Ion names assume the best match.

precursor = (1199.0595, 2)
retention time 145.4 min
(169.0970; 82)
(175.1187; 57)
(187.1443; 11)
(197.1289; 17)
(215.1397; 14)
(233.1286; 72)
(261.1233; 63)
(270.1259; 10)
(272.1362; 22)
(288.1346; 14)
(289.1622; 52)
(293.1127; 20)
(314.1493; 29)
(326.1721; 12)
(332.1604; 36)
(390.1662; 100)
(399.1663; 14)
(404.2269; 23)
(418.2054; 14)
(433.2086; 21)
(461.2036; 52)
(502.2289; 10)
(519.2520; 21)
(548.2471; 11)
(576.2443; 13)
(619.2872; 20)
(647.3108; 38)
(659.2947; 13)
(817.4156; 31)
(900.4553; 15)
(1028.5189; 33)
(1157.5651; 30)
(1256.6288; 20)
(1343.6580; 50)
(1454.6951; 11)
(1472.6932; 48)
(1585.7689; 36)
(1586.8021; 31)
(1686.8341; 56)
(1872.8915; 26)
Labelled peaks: 169.0970: b2, 175.1187: y1, 272.1362: y2-NH3, 289.1622: y2, 314.1493: b3-H2O, 332.1604: b3, 390.1662: int. PYE, 418.2054: y3, 433.2086: a4, 461.2036: b4, 502.2289: y4-NH3, 519.2520: y4, 576.2443: int. PYEW, 647.3108: y6, 817.4156: y8, 900.4553: y9-CH4SO, 1256.6288: y12-CH4SO, 1343.6580: y13-CH4SO, 1472.6932: y14-CH4SO, 1686.8341: y16-CH4SO
Leading candidate: APYEWTLESVEQM(ox)GLGATENR, 90%
Chemical formula: C103H157N27O37S; Precursor error: +3.8 ppm; Explained intensity: 61%; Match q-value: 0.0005; Source protein: Tektin (CHLREDRAFT_24358, A8J8F6); Protein's organism: Chlamydomonas reinhardtii; Measured neutral mass: 2396.104 Da; Order not shown by the fragments: A1-P2, W5-M13, G14-L15, G16-A17

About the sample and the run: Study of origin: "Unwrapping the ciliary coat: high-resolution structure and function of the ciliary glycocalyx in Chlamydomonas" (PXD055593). The sample under study is from Chlamydomonas reinhardtii. Recorded for this sample: strain: M32; genotype: wild type; material: isolated cilia. Protease: trypsin. Mass spectrometer: Q Exactive HF. Fragmentation method: HCD.